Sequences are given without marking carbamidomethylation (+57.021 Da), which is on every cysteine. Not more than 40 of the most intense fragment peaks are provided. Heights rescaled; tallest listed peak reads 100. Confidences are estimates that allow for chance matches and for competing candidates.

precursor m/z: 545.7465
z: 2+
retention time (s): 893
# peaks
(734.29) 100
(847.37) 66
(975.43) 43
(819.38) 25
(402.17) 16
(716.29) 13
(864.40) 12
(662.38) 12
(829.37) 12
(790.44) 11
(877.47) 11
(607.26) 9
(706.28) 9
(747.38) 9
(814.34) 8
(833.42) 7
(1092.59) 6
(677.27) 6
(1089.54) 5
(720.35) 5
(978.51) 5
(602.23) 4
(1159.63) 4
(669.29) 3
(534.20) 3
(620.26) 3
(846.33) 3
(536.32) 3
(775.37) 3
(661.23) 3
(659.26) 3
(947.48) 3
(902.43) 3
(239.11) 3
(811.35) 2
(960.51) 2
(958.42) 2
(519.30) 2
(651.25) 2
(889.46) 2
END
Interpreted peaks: b2 (239.11); b3 (402.17); b5-H2O (602.23); b6-H2O (659.26); b6 (677.27); b7 (734.29); a8 (819.38); b8 (847.37); b9 (975.43)
Candidates, best first:
1) THYMSGGIQP | 0.99
Precursor error: -11.8 ppm
Intensity explained: 60%
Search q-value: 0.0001
Protein match: Pyruvate dehydrogenase E1 component subunit beta (PDIGIT_LOCUS13560, A0A9W4XQC4)
Location: 147-156
Organism: Periconia digitata
Measured neutral mass: 1089.478 Da
Cleavage: one end was not made by the enzyme

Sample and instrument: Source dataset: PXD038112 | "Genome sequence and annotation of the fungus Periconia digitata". Species: Periconia digitata. Conditions of this sample: strain: Y3 (CNCM I-4278); material: mycelium. The sample was digested using trypsin. Instrument = timsTOF Pro.